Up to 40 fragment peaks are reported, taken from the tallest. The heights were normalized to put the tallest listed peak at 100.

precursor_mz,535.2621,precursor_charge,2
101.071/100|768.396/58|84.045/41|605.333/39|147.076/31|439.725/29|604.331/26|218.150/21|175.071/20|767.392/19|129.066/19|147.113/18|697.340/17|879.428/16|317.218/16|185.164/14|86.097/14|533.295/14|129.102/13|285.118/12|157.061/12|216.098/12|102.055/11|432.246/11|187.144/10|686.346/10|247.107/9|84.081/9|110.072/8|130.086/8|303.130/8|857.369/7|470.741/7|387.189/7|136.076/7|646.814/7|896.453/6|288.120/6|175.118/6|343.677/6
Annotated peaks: 147.11 y1; 218.15 y2; 317.22 y3; 432.25 y4; 533.30 y5; 604.33 y6; 767.39 y7; 175.07 b2; 303.13 b3; 129.10 y1-18; 130.09 y1-17; 157.06 b2-18; 285.12 b3-18; 147.08 a2; 288.12 int(ATD); 387.19 int(ATDV); 84.05 immonium Q-17; 84.08 immonium K-17; 101.07 immonium Q; 136.08 immonium Y
Ranking:
#1 SSQYATDVAK (almost certain)
Modifications: none
Calculated monoisotopic mass: 1068.5088 Da
Bond coverage: 8 of 9
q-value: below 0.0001

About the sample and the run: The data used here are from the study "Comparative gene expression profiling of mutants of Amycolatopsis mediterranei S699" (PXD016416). Organism: Amycolatopsis mediterranei S699. Sample details: material: cells. Digestion was done with trypsin. The mass spectrometer was Q Exactive.